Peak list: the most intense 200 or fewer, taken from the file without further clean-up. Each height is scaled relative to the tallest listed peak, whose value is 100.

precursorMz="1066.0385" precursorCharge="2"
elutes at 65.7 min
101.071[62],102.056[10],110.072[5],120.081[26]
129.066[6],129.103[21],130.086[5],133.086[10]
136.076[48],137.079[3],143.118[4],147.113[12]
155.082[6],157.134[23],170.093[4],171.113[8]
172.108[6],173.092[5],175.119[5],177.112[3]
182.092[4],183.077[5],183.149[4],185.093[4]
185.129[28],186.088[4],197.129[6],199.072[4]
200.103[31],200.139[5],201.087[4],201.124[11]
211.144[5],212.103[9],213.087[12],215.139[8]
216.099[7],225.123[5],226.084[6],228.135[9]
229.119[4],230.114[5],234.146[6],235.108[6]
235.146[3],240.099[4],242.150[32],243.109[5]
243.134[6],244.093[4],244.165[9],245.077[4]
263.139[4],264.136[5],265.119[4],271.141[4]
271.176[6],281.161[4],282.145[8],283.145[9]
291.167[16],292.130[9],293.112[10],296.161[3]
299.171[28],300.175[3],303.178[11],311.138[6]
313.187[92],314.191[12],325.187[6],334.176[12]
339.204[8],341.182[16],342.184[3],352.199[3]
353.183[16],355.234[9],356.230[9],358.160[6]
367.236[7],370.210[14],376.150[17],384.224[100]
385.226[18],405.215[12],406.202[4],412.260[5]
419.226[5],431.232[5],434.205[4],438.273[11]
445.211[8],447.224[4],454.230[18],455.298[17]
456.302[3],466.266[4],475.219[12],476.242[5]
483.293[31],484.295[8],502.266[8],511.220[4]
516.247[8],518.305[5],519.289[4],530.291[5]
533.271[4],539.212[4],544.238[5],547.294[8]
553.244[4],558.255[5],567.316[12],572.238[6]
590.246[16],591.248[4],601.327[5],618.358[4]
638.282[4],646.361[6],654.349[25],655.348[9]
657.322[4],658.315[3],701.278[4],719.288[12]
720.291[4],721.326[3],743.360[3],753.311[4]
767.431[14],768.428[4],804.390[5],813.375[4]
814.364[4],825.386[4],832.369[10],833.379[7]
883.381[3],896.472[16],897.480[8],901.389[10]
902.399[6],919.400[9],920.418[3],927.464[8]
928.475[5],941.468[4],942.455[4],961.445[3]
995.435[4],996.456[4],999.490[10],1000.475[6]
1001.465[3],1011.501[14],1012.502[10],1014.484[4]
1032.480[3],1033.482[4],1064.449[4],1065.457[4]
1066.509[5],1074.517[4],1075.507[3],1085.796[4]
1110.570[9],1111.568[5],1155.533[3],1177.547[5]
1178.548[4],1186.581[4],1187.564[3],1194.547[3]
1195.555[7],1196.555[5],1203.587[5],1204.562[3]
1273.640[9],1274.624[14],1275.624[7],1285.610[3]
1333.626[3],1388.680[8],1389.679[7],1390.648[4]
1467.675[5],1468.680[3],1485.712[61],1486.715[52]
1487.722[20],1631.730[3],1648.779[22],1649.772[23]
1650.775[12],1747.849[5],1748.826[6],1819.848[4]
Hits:
1) ALQAVYPDYVDELSLYGSK, confident, 99%
Modified residues: none
Calculated monoisotopic mass: 2130.0521 Da
Error: +4.9 ppm
Cleavages seen: 16 of 18
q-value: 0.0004
Taxon: Drosophila melanogaster
Measured neutral mass: 2130.062 Da
Order not shown by the fragments: A1-L2, P7-D8
Marked peaks: 101.07 (Imm-Q), 102.06 (Imm-E), 129.10 (y1-H2O), 130.09 (y1-NH3), 136.08 (Imm-Y), 137.08 (Imm-Y isotope), 143.12 (int(AV-CO)), 147.11 (y1), 157.13 (a2), 171.11 (int(AV)), 172.11 (int(QA-CO)), 185.09 (int(PD-CO)), 185.13 (b2), 200.10 (int(QA)), 201.12 (int(LS)), 213.09 (int(PD)), 215.14 (int(EL-CO)), 225.12 (int(EL-H2O)), 234.15 (y2), 235.15 (int(VY-CO)), 242.15 (int(LQ)), 243.13 (int(EL)), 245.08 (int(DE)), 263.14 (int(VY)), 291.17 (y3), 296.16 (b3-NH3), 299.17 (int(QAV)), 300.18 (int(QAV) isotope), 313.19 (b3), 314.19 (b3 isotope), 334.18 (int(AVY)), 356.23 (a4), 358.16 (int(DEL)), 376.15 (int(YPD)), 384.22 (b4), 385.23 (b4 isotope), 431.23 (int(AVYP)), 454.23 (y4), 455.30 (a5), 456.30 (a5 isotope), 466.27 (b5-NH3), 475.22 (int(VYPD)), 483.29 (b5), 484.30 (b5 isotope), 539.21 (int(YPDY)), 567.32 (y5), 590.25 (int(PDYVD)), 591.25 (int(PDYVD) isotope), 618.36 (a6), 646.36 (b6), 654.35 (y6), 655.35 (y6 isotope), 719.29 (int(PDYVDE)), 720.29 (int(PDYVDE) isotope), 743.36 (y13++), 767.43 (y7), 768.43 (y7 isotope), 896.47 (y8), 897.48 (y8 isotope), 1011.50 (y9), 1012.50 (y9 isotope), 1110.57 (y10), 1111.57 (y10 isotope), 1273.64 (y11), 1485.71 (y13), 1486.72 (y13 isotope), 1487.72 (y13 2nd isotope), 1648.78 (y14), 1649.77 (y14 isotope), 1650.78 (y14 2nd isotope), 1747.85 (y15)

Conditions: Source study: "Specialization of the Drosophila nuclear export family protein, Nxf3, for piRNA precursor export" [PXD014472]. The sample is from Drosophila melanogaster. Recorded for this sample: strain: w1118; material: ovary; genotype: wild type (control); time: 3-5 days old; treatment: Nxf3 immunoprecipitation; extract: anti-Nxf3 immunoprecipitate, on-bead trypsin digest. Enzymatic digestion was performed using trypsin. Instrument: Q Exactive HF (fragmentation by HCD).